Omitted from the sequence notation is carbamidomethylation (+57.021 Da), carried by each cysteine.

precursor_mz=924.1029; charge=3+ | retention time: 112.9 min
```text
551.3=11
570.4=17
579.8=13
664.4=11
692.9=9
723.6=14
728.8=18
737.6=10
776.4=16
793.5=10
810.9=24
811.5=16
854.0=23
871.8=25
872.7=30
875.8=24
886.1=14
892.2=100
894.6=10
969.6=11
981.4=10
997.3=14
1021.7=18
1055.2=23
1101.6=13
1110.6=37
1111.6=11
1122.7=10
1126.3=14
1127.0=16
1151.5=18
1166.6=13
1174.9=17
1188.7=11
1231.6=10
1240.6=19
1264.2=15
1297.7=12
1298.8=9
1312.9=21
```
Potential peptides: {"KRIEGGSSNVFS(+79.97)MFEQTQIQEFK": "60%", "KRIEGGS(+79.97)SNVFSMFEQTQIQEFK": "15%", "KRIEGGSS(+79.97)NVFSMFEQTQIQEFK": "15%"}
Localization is not certain.
Neutral mass: 2769.287 Da
Peak identities (best match): 551.3 [y4], 664.4 [y5], 737.6 [b13(2+)], 810.9 [b14(2+)], 871.8 [y13(2+)], 872.7 [y14-H3PO4(2+)], 1021.7 [y8], 1101.6 [b19-H2O(2+)], 1110.6 [b19(2+)], 1122.7 [y19(2+)], 1174.9 [b20(2+)], 1297.7 [y10], 1298.8 [y10 iso1], 1312.9 [b22(2+) or y22-H2O(2+)]

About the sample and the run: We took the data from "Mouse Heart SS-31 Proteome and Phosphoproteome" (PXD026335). This sample is of Mus musculus origin. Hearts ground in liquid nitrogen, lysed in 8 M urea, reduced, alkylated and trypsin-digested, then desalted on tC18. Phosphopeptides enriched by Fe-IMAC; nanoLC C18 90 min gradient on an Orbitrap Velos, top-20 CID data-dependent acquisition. The peptides come from proteins digested with trypsin. Fragmentation was carried out by CID. Fragment masses are of low resolution, good to about 0.5 m/z.